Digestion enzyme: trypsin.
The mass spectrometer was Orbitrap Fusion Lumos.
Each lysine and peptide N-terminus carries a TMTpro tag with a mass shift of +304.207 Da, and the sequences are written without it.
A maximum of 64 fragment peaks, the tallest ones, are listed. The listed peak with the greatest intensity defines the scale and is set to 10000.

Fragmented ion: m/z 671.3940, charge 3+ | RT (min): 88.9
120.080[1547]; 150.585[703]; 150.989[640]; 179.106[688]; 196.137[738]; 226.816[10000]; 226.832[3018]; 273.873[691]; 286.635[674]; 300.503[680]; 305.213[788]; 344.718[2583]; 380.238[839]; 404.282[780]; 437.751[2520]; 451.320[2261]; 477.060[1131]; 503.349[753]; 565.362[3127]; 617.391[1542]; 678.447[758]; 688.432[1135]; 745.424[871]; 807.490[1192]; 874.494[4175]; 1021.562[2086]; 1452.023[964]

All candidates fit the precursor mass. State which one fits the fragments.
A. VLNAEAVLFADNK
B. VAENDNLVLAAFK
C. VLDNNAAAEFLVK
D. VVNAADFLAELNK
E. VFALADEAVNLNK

D, sequence VVNAADFLAELNK. b and y ions matched in the spectrum: 3 for A, 2 for B, 2 for C, 10 for D and 4 for E.

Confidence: 99%
Peak annotations:
451.320 y1
565.362 y2
678.447 y3
807.490 y4
404.282 b1
503.349 b2
617.391 b3
688.432 b4
874.494 b6
1021.562 b7
120.080 F immonium
305.213 tag ion